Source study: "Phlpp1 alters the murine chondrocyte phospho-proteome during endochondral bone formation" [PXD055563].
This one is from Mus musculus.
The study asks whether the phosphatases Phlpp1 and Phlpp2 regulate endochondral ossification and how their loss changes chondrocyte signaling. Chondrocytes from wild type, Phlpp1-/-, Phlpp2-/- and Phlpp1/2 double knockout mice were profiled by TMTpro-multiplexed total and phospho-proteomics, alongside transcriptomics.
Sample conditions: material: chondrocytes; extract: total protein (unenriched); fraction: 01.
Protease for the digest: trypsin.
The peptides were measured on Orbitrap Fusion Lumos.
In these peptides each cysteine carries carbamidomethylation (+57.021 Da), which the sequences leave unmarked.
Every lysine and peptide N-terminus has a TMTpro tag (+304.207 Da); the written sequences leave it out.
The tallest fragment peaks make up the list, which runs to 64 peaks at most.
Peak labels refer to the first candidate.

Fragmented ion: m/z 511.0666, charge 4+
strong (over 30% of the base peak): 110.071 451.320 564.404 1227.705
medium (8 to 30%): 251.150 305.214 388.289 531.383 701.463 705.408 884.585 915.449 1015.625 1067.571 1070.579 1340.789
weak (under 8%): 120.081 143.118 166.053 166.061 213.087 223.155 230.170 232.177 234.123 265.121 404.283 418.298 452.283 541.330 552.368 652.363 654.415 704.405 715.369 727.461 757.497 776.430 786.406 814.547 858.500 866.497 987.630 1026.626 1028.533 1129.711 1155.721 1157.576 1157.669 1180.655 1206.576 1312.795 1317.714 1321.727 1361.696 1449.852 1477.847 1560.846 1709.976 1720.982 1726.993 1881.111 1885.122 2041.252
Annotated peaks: y1 = 451.320, y2 = 564.404, y3 = 701.463, y4 = 814.547, y6 = 1026.626, y7 = 1157.669, b1 = 452.283, b2 = 884.585, b3 = 1015.625, b5 = 1227.705, b6 = 1340.789, b7 = 1477.847, a3 = 987.630, a6 = 1312.795, a7 = 1449.852, parent = 2041.252, int. PD = 213.087, int. LH-CO = 223.155, int. LH = 251.150, int. KMPD = 776.430, immonium H = 110.071, immonium F = 120.081, tag ion = 305.214
Shortlist:
* FKMPDLHLK [99%]
Mods: only the fixed ones
Molecular formula: C77[13C]21H160N16[15N]6O21S
Precursor error: -0.1 ppm
Share of listed intensity explained: 64%
Backbone bonds with an ion: 7 of 8
Protein match: AHNAK nucleoprotein (Ahnak, E9Q616)
Residues the ladder does not order: P4-D5